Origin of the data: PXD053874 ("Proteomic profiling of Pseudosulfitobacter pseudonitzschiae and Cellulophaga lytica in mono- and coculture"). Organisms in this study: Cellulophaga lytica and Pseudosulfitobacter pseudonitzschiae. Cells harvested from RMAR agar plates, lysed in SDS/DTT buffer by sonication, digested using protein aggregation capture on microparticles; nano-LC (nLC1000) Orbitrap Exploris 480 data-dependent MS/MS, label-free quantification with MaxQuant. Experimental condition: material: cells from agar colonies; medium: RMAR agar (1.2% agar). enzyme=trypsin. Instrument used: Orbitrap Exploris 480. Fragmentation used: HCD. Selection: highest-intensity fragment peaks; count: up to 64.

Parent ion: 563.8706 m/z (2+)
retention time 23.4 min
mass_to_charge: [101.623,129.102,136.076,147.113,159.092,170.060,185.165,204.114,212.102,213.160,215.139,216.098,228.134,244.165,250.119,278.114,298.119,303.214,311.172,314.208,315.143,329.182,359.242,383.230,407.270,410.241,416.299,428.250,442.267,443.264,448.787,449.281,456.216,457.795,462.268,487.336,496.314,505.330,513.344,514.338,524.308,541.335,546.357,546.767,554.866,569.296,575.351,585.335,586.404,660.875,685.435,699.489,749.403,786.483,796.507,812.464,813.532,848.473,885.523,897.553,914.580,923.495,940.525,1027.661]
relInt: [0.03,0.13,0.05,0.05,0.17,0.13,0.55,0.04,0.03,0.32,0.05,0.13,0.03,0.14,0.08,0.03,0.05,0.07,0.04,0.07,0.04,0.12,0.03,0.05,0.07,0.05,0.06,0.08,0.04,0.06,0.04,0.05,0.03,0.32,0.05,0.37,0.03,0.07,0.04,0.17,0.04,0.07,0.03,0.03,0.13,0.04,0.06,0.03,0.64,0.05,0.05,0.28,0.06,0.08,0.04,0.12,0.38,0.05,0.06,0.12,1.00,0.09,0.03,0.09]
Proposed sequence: VLTNLVAIRK
How sure: 99%
Calculated monoisotopic mass: 1125.7234 Da | Precursor mass error: +2.9 ppm | Cleavages seen: 9 of 9 | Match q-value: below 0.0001 | Protein: 3-deoxy-8-phosphooctulonate synthase (Celly_2269, F0RG98) | Protein positions: 258-267 | Organism: Cellulophaga lytica
Annotated peaks: 914.580 is y8, 586.404 is y5, 185.165 is a2, 813.532 is y7, 487.336 is y4, 213.160 is b2, 457.795 is y8++, 699.489 is y6, 514.338 is y9++, 129.102 is y1-H2O, 554.866 is parent-H2O++, 216.098 is int(TN), 329.182 is int(LTN), 897.553 is y8-NH3, 1027.661 is y9, 428.250 is b4, 541.335 is b5, 505.330 is y9-H2O++, 314.208 is b3, 407.270 is y7++, 303.214 is y2, 416.299 is y3, 147.113 is y1, 449.281 is y8-NH3++, 215.139 is int(LT), 410.241 is b4-H2O, 796.507 is y7-NH3, 442.267 is int(LTNL), 448.787 is y8-H2O++, 311.172 is int(LTN-H2O), 513.344 is a5, 524.308 is b5-NH3, 228.134 is int(NL)